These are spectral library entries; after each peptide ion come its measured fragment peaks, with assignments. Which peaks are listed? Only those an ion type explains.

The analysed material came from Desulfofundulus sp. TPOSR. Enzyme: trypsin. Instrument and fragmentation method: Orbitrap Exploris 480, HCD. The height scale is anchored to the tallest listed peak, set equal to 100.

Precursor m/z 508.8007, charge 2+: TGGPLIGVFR
120.082 4 immonium F
127.087 7 internal-GP-CO
129.103 4 internal-GV-CO
131.083 5 a2
155.082 13 internal-GP
157.098 2 internal-GV
159.077 12 b2
175.120 7 y1
183.150 14 internal-PL-CO
198.090 2 b3-H2O
211.145 9 internal-PL
212.105 3 internal-GGP
216.100 6 b3
227.176 1 internal-LI
268.167 10 internal-GPL
295.142 2 b4-H2O
305.164 4 y2-NH3
313.154 3 b4
322.191 6 y2
324.231 2 internal-PLI
325.188 4 internal-GGPL
398.242 12 a5
401.253 22 y7(2+)
408.224 6 b5-H2O
421.258 6 y3
426.236 10 b5
478.280 100 y4
499.796 2 precursor-H2O(2+)
511.326 5 a6
521.311 2 b6-H2O
539.325 2 b6
591.363 68 y5
704.449 25 y6
801.502 20 y7
858.522 15 y8
915.546 13 y9
Confidence: 0.99

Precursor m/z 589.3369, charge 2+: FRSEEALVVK
102.055 2 immonium E
120.081 10 immonium F
129.103 28 y1-H2O
130.087 16 y1-NH3
147.113 46 y1
228.172 4 y2-H2O
246.182 41 y2
287.152 5 b2-NH3
345.250 8 y3
360.671 6 b6(2+)
417.209 10 b7(2+)
466.750 4 b8(2+)
520.251 2 b4
529.374 3 y5
649.290 6 b5
658.411 2 y6
720.334 29 b6
805.419 8 a7
833.417 78 b7
874.485 6 y8
904.493 29 a8
932.488 100 b8
1003.556 18 a9
1031.555 34 b9
Confidence: 0.99

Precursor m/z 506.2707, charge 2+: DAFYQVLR
120.081 100 immonium F
136.076 17 immonium Y
159.077 37 a2
175.119 15 y1
187.072 21 b2
271.178 4 y2-NH3
283.146 17 internal-FY-CO
288.204 10 y2
292.132 8 internal-YQ
311.140 4 internal-FY
334.141 10 b3
339.703 2 y5(2+)
387.275 18 y3
497.322 5 y4-H2O
498.309 8 y4-NH3
515.332 64 y4
678.397 96 y5
825.466 49 y6
Confidence: 0.99

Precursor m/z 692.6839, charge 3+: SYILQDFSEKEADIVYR
101.072 15 immonium Q
136.076 23 immonium Y
158.093 71 y1-NH3
175.120 55 y1
223.109 100 a2
251.104 54 b2
364.188 16 b3
550.335 22 y4
736.371 26 y12(2+)
791.388 16 y13-H2O(2+)
791.882 27 y13-NH3(2+)
800.389 31 y13(2+)
856.934 69 y14(2+)
865.450 18 y7
913.481 39 y15(2+)
993.544 16 y8
Confidence: 0.99